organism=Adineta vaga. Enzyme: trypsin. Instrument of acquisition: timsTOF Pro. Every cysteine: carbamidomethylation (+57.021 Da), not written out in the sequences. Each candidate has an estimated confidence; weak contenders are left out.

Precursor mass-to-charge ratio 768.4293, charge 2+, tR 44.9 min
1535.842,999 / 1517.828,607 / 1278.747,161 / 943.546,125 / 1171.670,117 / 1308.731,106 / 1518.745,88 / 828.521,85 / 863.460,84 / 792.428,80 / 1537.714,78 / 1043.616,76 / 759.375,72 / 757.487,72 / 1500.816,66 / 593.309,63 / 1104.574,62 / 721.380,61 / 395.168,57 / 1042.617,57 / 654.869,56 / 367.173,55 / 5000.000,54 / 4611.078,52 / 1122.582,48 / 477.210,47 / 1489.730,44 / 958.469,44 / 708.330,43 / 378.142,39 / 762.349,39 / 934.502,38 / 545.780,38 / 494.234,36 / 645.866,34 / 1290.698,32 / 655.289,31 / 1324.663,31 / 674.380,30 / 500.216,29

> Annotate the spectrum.
757.487 is y7, 828.521 is y8 +A, 943.546 is y9 +D, 1042.617 is y10 +V, 1278.747 is y12 +HV, 395.168 is b3 +QEH, 494.234 is b4 +V, 593.309 is b5 +V, 708.330 is b6 +D, 545.780 is b10^2, 378.142 is b3-NH3, 477.210 is b4-NH3, 762.349 is b7-NH3, 367.173 is a3, 1535.842 is p

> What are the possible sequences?
QEHVVDAPTLISVK
Assignment confidence: near certain
Alternatives: none close

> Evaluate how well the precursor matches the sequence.
Compared with the calculated m/z (768.4250), the error amounts to +5.6 ppm.

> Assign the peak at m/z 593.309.
Ion: b5. m/z: 593.309. Corresponds to the first 5 residues (QEHVV), charge 1+.

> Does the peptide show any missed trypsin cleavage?
No missed cleavages.

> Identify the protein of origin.
VWFA domain-containing protein (EDS130_LOCUS23597, A0A814U0L1, Adineta ricciae), residues 441 to 454; it is shared, with other genes numbering 5.